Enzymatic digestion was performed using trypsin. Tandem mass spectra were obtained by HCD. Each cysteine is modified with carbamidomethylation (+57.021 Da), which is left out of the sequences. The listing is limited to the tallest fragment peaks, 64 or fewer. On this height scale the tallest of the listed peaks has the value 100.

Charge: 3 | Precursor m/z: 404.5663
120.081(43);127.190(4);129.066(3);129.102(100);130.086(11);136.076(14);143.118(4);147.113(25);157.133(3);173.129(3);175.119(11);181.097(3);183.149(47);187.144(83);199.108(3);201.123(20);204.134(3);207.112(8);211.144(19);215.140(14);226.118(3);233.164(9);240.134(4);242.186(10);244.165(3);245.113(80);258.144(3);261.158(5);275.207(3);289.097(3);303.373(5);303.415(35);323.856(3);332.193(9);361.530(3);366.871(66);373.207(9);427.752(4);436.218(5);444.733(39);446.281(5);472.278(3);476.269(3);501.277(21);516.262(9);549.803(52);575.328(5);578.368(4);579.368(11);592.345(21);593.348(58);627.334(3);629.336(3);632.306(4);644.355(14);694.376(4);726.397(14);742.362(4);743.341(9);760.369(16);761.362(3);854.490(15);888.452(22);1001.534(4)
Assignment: IPIKQCVKPE (confidence 99%)
Chemical formula: C54H94N14O15S | Precursor error: +2.2 ppm | Intensity explained: 41% | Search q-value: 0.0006 | Residues the ladder does not order: P9-E10
What each peak is: {"a2": 183.149, "b2": 211.144, "y2": 245.113, "y9+++": 366.871, "y3": 373.207, "y7-NH3++": 436.218, "y7++": 444.733, "y4": 472.278, "y8++": 501.277, "internal-KQCV": 516.262, "y9++": 549.803, "y5": 632.306, "internal-PIKQCV": 726.397, "y6-H2O": 742.362, "y6-NH3": 743.341, "y6": 760.369, "y7": 888.452, "y8": 1001.534}